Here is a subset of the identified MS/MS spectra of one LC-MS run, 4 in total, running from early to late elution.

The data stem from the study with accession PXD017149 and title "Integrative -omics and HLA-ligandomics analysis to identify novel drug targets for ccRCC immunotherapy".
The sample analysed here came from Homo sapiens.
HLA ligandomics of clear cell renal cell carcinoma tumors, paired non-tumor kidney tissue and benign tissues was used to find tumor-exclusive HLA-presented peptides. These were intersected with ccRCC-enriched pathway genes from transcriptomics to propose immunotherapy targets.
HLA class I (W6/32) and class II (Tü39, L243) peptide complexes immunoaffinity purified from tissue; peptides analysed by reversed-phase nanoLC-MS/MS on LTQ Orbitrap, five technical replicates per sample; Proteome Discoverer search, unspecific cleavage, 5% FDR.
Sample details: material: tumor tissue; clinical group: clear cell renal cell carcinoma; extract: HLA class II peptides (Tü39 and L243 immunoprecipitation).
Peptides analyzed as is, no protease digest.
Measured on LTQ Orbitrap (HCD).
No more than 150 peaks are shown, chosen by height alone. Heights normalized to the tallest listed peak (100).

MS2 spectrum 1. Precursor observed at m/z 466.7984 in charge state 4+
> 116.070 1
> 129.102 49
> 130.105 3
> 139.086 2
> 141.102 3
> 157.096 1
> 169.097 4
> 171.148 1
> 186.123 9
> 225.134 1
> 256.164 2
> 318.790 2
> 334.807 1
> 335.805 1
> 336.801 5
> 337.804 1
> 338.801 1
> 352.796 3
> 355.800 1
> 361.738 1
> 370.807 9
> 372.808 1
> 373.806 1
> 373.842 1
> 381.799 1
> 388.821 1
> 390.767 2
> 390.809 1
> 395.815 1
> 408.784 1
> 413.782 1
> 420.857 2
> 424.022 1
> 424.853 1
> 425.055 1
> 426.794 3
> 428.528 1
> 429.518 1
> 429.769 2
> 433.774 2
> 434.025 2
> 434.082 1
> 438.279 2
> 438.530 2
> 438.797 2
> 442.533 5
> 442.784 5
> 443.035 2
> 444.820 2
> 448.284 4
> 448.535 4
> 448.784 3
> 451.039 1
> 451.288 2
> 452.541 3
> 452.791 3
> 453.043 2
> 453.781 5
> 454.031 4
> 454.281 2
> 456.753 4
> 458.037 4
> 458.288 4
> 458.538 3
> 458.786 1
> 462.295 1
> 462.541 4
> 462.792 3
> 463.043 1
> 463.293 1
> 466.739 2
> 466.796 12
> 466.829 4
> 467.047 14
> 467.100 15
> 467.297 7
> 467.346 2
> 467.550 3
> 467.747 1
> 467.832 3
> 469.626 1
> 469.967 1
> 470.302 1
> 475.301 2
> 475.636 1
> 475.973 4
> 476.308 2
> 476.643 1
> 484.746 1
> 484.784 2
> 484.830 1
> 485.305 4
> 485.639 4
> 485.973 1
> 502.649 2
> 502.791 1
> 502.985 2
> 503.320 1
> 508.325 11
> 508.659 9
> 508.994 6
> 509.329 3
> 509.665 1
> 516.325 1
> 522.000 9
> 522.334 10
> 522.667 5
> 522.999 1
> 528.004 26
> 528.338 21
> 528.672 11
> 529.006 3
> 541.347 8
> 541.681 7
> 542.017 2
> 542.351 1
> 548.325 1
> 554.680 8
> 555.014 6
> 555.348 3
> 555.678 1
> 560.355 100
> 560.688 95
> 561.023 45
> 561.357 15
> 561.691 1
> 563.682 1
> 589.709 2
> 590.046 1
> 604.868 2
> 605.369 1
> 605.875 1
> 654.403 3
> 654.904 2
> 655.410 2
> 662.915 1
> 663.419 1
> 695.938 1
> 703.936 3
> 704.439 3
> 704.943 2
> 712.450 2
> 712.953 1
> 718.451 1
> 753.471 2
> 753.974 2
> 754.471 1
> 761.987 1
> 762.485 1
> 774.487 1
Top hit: GKGVVVVIKRRSGQRKP (prob. 90%)
Elemental formula: C81H150N30O20
Stretches of unproven order: V7-K16
Fragment annotation: 116.070: y1, 129.102: internal GV-CO, 130.105: internal GV-CO 13C, 157.096: internal GV, 169.097: b2-NH3, 186.123: b2, 225.134: b3-H2O, 256.164: internal GVV, 452.541: y16^4, 452.791: y16^4 13C, 453.043: y16^4 13C2, 462.295: prec-H2O^4, 462.541: prec-NH3^4, 462.792: prec-NH3^4 13C, 463.043: prec-NH3^4 13C2, 463.293: prec-NH3^4 13C3, 466.796: prec^4, 467.047: prec^4 13C, 467.297: prec^4 13C2, 467.550: prec^4 13C3, 475.301: y12^3, 475.636: y12^3 13C, 508.325: y13^3, 508.659: y13^3 13C, 508.994: y13^3 13C2, 509.329: y13^3 13C3, 522.334: b6-H2O, 528.338: internal KRRS, 541.347: y14^3, 541.681: y14^3 13C, 542.017: y14^3 13C2, 542.351: y14^3 13C3, 548.325: y9-NH3^2, 560.355: y15^3, 560.688: y15^3 13C, 561.023: y15^3 13C2, 561.357: y15^3 13C3, 604.868: y10-NH3^2, 605.369: y10-NH3^2 13C, 605.875: y10-NH3^2 13C2, 654.403: y11-NH3^2, 654.904: y11-NH3^2 13C, 655.410: y11-NH3^2 13C2, 662.915: y11^2, 663.419: y11^2 13C, 703.936: y12-NH3^2, 704.439: y12-NH3^2 13C, 704.943: y12-NH3^2 13C2, 712.450: y12^2, 712.953: y12^2 13C, 753.471: y13-NH3^2, 753.974: y13-NH3^2 13C, 754.471: y13-NH3^2 13C2, 761.987: y13^2, 762.485: y13^2 13C

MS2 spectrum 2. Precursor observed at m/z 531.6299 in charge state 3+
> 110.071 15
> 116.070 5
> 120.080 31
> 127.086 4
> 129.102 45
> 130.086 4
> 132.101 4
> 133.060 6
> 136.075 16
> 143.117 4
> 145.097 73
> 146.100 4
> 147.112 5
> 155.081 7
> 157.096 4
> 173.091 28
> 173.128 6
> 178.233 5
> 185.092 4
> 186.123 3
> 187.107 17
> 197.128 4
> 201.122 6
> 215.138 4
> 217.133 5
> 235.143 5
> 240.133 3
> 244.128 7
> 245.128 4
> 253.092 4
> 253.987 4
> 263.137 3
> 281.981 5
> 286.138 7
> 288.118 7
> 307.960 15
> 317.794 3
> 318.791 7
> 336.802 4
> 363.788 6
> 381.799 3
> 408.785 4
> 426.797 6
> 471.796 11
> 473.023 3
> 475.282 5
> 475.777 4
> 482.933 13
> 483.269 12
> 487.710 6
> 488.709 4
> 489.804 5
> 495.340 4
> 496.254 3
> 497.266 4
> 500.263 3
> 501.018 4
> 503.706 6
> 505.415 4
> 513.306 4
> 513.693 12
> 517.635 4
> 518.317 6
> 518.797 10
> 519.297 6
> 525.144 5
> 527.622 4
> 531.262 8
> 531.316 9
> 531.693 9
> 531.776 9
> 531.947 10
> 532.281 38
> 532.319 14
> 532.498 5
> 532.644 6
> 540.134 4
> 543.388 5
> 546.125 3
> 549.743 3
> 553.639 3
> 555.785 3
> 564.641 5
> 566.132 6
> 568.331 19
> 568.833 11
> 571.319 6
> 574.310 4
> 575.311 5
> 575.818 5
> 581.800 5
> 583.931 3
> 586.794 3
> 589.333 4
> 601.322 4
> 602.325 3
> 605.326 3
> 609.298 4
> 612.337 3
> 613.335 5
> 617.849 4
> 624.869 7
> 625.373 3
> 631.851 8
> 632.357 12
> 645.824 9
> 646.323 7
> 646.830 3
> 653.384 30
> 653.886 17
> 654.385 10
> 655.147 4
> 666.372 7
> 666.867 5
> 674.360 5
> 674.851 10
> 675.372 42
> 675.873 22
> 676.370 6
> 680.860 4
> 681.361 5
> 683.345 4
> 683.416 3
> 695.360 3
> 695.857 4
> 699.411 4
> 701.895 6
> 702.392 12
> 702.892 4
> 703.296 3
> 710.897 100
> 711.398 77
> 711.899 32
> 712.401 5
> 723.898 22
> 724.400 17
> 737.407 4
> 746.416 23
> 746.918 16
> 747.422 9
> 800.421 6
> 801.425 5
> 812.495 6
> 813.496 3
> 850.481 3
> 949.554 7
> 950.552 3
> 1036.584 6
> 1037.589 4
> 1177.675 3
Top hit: TADGIVSHLKKQAGPA (prob. 99%)
Elemental formula: C69H117N21O22
Stretches of unproven order: K11-A13, P15-A16
Fragment annotation: 110.071: Imm-H, 145.097: a2, 146.100: a2 13C, 155.081: b2-H2O, 173.091: b2, 187.107: y2, 244.128: y3, 286.138: internal DGI, 288.118: b3, 475.282: y9^2, 518.797: y10^2, 519.297: y10^2 13C, 568.331: y11^2, 568.833: y11^2 13C, 571.319: y6, 624.869: y12^2, 625.373: y12^2 13C, 653.384: y13^2, 653.886: y13^2 13C, 654.385: y13^2 13C2, 666.372: b13-H2O^2, 675.372: b13^2, 675.873: b13^2 13C, 676.370: b13^2 13C2, 699.411: y7, 701.895: y14-H2O^2, 710.897: y14^2, 711.398: y14^2 13C, 711.899: y14^2 13C2, 712.401: y14^2 13C3, 737.407: y15-H2O^2, 746.416: y15^2, 746.918: y15^2 13C, 747.422: y15^2 13C2, 812.495: y8, 813.496: y8 13C, 949.554: y9, 950.552: y9 13C, 1036.584: y10, 1037.589: y10 13C

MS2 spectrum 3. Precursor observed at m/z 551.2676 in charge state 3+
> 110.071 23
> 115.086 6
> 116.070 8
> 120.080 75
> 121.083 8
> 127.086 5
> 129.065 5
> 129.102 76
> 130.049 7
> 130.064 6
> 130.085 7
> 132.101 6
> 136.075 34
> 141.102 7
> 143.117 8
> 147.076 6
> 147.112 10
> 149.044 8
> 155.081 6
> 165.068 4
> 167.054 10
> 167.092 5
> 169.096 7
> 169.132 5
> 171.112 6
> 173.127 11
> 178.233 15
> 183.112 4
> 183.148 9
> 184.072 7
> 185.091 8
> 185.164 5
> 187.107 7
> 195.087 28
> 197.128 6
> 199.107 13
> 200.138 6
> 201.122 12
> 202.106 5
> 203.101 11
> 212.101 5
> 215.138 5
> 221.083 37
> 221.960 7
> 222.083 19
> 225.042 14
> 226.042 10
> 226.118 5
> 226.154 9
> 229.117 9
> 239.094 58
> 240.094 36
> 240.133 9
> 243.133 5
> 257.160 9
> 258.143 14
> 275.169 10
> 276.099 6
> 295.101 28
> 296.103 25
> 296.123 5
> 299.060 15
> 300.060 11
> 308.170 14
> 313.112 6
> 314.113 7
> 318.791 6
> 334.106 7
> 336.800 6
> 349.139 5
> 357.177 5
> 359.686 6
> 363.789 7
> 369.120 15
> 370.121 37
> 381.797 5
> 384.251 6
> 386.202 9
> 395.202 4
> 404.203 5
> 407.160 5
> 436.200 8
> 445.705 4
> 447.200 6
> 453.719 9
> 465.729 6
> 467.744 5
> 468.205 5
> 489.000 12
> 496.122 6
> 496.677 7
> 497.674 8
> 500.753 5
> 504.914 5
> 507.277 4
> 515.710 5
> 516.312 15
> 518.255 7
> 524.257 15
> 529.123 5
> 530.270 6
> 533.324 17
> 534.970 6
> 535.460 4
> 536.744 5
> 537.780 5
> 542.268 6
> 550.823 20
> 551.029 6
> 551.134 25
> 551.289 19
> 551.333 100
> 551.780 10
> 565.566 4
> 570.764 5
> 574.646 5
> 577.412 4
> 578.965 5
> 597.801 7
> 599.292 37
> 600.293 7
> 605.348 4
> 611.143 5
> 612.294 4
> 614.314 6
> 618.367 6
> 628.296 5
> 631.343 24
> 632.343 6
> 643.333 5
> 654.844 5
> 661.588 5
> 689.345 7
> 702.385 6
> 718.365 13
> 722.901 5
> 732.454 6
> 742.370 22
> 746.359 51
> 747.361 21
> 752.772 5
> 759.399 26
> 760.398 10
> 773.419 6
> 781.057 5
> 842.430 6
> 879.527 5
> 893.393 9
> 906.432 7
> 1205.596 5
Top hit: GHLSFGFM[+15.9949]QDLQQK (prob. 99%)
Elemental formula: C73H110N20O22S
Stretches of unproven order: G1-H2, L11-Q12
Fragment annotation: 110.071: Imm-H, 120.080: Imm-F, 121.083: Imm-F 13C, 129.102: y1-H2O, 130.085: y1-NH3, 147.112: y1, 167.092: a2, 195.087: b2, 257.160: y2-H2O, 258.143: y2-NH3, 275.169: y2, 308.170: b3, 357.177: internal QDL, 386.202: y3-NH3, 395.202: b4, 447.200: b8^2, 453.719: y7^2, 516.312: y4, 524.257: b5-H2O, 542.268: b5, 599.292: b6, 600.293: b6 13C, 614.314: y5-NH3, 631.343: y5, 632.343: y5 13C, 718.365: a7, 742.370: y6-NH3, 746.359: b7, 747.361: b7 13C, 759.399: y6, 760.398: y6 13C, 842.430: y7-CH4SO, 893.393: b8, 906.432: y7

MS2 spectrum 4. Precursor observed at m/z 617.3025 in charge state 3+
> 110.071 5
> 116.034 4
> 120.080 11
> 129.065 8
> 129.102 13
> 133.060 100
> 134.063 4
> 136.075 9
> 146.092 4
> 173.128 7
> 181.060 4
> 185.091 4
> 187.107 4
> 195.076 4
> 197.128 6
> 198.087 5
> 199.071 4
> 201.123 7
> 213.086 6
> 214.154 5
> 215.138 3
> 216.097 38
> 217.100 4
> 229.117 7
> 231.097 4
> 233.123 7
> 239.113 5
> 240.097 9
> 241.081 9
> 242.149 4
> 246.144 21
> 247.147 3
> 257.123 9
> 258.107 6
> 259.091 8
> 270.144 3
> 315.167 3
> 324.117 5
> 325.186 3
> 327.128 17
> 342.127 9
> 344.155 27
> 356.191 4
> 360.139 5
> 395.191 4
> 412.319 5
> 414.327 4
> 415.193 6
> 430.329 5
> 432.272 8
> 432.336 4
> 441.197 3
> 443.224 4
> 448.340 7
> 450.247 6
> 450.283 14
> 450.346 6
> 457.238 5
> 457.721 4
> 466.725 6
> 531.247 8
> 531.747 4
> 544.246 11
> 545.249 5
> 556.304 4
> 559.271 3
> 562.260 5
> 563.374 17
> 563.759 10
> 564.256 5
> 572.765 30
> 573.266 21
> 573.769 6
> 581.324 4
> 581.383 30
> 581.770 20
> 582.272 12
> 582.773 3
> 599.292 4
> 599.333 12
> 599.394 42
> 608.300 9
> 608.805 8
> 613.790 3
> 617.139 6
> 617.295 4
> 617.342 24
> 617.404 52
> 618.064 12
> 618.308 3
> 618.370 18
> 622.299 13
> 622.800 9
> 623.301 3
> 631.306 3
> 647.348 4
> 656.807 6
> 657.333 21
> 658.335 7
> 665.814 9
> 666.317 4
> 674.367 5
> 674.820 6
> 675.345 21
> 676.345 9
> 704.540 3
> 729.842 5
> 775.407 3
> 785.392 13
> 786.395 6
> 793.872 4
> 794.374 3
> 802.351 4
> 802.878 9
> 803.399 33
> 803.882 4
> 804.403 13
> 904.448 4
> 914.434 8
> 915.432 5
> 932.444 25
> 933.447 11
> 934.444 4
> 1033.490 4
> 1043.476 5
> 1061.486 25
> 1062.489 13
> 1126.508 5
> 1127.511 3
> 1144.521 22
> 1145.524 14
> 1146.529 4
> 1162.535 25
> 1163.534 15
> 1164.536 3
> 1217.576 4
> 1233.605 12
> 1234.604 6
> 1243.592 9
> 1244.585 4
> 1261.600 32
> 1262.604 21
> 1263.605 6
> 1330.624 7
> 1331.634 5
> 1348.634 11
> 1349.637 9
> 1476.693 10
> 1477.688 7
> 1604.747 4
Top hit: EERFLQEETVSQQIN (prob. 99%)
Elemental formula: C78H124N22O30
Stretches of unproven order: none
Fragment annotation: 116.034: y1-NH3, 120.080: Imm-F, 133.060: y1, 134.063: y1 13C, 173.128: internal TV-CO, 187.107: internal VS, 198.087: internal SQ-H2O, 201.123: internal TV, 214.154: internal LQ-CO, 216.097: internal SQ, 217.100: internal SQ 13C, 229.117: y2-NH3, 231.097: a2, 240.097: internal QE-H2O, 241.081: b2-H2O, 242.149: internal LQ, 246.144: y2, 247.147: y2 13C, 257.123: internal QQ, 258.107: internal QE, 259.091: b2, 315.167: internal VSQ, 342.127: internal EET-H2O, 344.155: internal SQQ, 356.191: y3-H2O, 360.139: internal EET, 415.193: b3, 443.224: internal VSQQ, 457.238: internal SQQI, 457.721: b7-H2O^2, 466.725: b7^2, 531.247: b8^2, 531.747: b8^2 13C, 544.246: b4-H2O, 545.249: b4-H2O 13C, 562.260: b4, 572.765: b9-H2O^2, 573.266: b9-H2O^2 13C, 573.769: b9-H2O^2 13C2, 581.770: b9^2, 582.272: b9^2 13C, 582.773: b9^2 13C2, 622.299: b10-H2O^2, 622.800: b10-H2O^2 13C, 623.301: b10-H2O^2 13C2, 631.306: b10^2, 647.348: a5, 657.333: b5-H2O, 658.335: b5-H2O 13C, 665.814: b11-H2O^2, 666.317: b11-H2O^2 13C, 674.820: b11^2, 675.345: b5, 676.345: b5 13C, 729.842: b12-H2O^2, 775.407: a6, 785.392: b6-H2O, 786.395: b6-H2O 13C, 793.872: b13-H2O^2, 794.374: b13-H2O^2 13C, 802.878: b13^2, 803.399: b6, 804.403: b6 13C, 904.448: a7, 914.434: b7-H2O, 915.432: b7-H2O 13C, 932.444: b7, 933.447: b7 13C, 934.444: b7 13C2, 1033.490: a8, 1043.476: b8-H2O, 1061.486: b8, 1062.489: b8 13C, 1144.521: b9-H2O, 1145.524: b9-H2O 13C, 1146.529: b9-H2O 13C2, 1162.535: b9, 1163.534: b9 13C, 1164.536: b9 13C2, 1233.605: a10, 1234.604: a10 13C, 1243.592: b10-H2O, 1244.585: b10-H2O 13C, 1261.600: b10, 1262.604: b10 13C, 1263.605: b10 13C2, 1330.624: b11-H2O, 1331.634: b11-H2O 13C, 1348.634: b11, 1349.637: b11 13C, 1476.693: b12, 1477.688: b12 13C, 1604.747: b13